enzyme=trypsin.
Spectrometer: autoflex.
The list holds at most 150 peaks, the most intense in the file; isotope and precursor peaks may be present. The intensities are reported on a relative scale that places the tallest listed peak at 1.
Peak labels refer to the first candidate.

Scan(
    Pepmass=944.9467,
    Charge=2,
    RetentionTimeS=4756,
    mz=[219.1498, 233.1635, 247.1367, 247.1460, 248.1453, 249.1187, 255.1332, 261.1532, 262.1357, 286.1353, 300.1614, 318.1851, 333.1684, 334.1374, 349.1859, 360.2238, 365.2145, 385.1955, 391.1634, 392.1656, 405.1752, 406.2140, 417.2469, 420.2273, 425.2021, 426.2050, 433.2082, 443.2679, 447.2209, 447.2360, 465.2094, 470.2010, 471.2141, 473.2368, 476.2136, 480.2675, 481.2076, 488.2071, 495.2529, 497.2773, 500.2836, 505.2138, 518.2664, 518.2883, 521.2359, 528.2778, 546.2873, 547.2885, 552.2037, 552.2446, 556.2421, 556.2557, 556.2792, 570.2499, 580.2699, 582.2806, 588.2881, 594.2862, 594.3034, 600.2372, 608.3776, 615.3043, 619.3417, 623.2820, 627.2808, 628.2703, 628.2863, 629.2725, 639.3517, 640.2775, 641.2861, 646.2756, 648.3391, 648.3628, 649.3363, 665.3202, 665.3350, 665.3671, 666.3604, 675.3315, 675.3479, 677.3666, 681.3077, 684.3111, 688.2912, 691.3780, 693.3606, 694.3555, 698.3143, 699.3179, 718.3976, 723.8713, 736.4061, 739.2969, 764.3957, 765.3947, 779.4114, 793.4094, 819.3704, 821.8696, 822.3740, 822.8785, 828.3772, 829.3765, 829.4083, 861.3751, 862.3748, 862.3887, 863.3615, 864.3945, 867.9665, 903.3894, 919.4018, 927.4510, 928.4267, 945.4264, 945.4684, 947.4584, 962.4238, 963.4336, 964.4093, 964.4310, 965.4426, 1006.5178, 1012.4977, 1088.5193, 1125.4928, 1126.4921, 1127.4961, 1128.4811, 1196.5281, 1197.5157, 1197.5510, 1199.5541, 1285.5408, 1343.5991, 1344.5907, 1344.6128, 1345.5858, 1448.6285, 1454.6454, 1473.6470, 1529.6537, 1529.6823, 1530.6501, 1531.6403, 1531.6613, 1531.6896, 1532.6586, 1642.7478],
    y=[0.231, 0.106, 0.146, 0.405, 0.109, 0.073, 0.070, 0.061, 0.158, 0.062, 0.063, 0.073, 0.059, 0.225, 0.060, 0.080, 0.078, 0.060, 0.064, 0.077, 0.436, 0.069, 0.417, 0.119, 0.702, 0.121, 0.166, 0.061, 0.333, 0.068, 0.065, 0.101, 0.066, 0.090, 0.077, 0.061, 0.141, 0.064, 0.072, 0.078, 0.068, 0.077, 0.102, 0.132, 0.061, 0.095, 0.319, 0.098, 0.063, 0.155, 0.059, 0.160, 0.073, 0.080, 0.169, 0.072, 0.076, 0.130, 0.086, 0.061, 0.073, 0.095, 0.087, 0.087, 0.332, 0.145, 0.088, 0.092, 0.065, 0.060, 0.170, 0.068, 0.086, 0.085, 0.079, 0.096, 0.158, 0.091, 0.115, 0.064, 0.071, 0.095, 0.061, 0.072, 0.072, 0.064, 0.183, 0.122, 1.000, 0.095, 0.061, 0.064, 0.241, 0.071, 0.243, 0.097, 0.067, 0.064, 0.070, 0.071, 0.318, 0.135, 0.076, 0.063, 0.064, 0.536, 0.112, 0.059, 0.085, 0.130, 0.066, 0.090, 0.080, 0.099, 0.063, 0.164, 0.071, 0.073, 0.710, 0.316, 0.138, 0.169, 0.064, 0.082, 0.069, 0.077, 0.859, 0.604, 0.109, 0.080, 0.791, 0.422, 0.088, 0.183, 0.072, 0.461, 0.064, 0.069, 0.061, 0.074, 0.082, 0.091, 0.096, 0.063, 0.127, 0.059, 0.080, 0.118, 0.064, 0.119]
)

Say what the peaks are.
262.1357 y2, 425.2021 y3, 556.2421 y4, 627.2808 y5, 698.3143 y6, 861.3751 y7, 962.4238 y8, 1125.4928 y9, 1196.5281 y10, 1343.5991 y11, 1529.6537 y13, 1642.7478 y14, 821.8696 y14(2+), 247.1460 b2, 360.2238 b3, 417.2469 b4, 546.2873 b5, 693.3606 b6, 764.3957 b7, 927.4510 b8, 1454.6454 y12-H2O, 528.2778 b5-H2O, 675.3479 b6-H2O, 219.1498 a2, 665.3671 a6, 334.1374 internal GEF, 405.1752 internal GEFA, 447.2209 internal FIGE, 426.2050 y3 iso1, 547.2885 b5 iso1, 628.2863 y5 iso1, 699.3179 y6 iso1, 765.3947 b7 iso1, 862.3748 y7 iso1, 963.4336 y8 iso1, 964.4310 y8 iso2, 965.4426 y8 iso3, 1126.4921 y9 iso1, 1127.4961 y9 iso2, 1344.6128 y11 iso1, 1530.6501 y13 iso1, 1531.6403 y13 iso2, 1531.6613 y13 iso2, 1532.6586 y13 iso3

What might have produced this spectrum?
VFIGEFAYTYAAMYDK
Confidence: 99%

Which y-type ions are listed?
y2, y3, y4, y5, y6, y7, y8, y9, y10, y11, y13 and y14.

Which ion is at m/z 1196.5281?
The ion at m/z 1196.5281 is y10, corresponding to the last 10 residues (AYTYAAMYDK), charge 1+.

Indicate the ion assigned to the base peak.
m/z 698.3143 corresponds to y6, i.e. the last 6 residues (AAMYDK), charge 1+.